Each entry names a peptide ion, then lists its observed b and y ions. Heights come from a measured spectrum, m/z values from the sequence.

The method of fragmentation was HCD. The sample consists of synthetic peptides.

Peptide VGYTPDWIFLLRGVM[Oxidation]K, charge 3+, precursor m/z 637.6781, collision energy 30
745.913=100% y12++
906.479=38% y15++
796.437=32% y13++
979.576=17% y8
877.969=13% y14++
639.873=11% y10++
157.097=9% b2
320.160=8% b3
832.507=7% y7
1092.660=7% y9
294.148=6% y2
421.208=6% b4
697.387=5% y11++
147.113=4% y1
606.339=4% y5
393.217=3% y3
719.423=3% y6
1278.739=3% y10
450.238=2% y4
490.292=2% y8++
1490.819=2% y12
546.834=1% y9++
731.398=1% b12++

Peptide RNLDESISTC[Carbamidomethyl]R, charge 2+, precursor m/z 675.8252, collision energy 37
499.262=100% b4
852.388=83% y7
175.119=67% y1
715.337=41% b6
1194.542=40% y10
723.345=35% y6
967.415=29% y8
628.305=27% b5
1080.499=24% y9
828.421=22% b7
915.453=18% b8
523.229=17% y4
636.313=13% y5
1016.501=11% b9
1176.531=11% b10
271.151=10% b2
384.235=10% b3
335.150=8% y2
436.197=8% y3
358.172=3% b6++
458.230=2% b8++

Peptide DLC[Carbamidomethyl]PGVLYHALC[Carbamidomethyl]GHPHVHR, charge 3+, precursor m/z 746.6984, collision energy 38
645.358=100% y5
175.119=75% y1
1183.590=53% y10
1112.553=42% y9
999.469=35% y8
229.118=33% b2
660.828=29% y11++
1320.649=25% y11
839.438=24% y7
925.473=24% y16++
389.149=23% b3
312.178=20% y2
411.246=17% y3
782.417=17% y6
323.183=16% y5++
592.299=16% y10++
742.360=16% y12++
798.902=13% y13++
548.305=12% y4
876.947=5% y15++

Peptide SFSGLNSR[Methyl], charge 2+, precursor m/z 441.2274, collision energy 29
647.347=100% y6
560.315=26% y5
235.108=21% b2
390.210=14% y3
503.294=7% y4
189.135=4% y1
276.167=3% y2
322.140=2% b3
252.150=1% y4++
324.177=1% y6++

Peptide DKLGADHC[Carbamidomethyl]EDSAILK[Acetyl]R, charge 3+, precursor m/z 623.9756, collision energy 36
1133.562=100% y9
757.357=90% y13++
729.462=81% y6
813.899=76% y14++
973.531=74% y8
635.814=65% y10++
844.489=63% y7
458.309=57% y3
571.393=45% y4
175.119=38% y1
244.129=38% b2
642.430=34% y5
357.213=23% b3
345.224=22% y2
693.328=18% y11++
728.846=12% y12++
737.358=8% b7
1270.621=7% y10
571.233=6% b10++
513.719=5% b9++
600.299=5% b6
485.272=4% b5
1299.527=4% b12
449.198=2% b8++
614.749=2% b11++
650.267=2% b12++
1026.431=1% b9

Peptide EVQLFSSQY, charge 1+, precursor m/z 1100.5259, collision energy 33
357.177=100% b3
470.261=28% b4
229.118=7% b2
310.140=5% y2
617.329=5% b5
397.172=3% y3
484.204=2% y4
631.272=2% y5
704.361=2% b6
182.081=1% y1

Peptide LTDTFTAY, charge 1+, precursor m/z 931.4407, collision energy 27
431.214=100% b4
578.282=62% b5
750.367=57% b7
679.330=53% b6
215.139=39% b2
330.166=37% b3
253.118=26% y2
501.234=22% y4
354.166=18% y3
182.081=13% y1
602.282=5% y5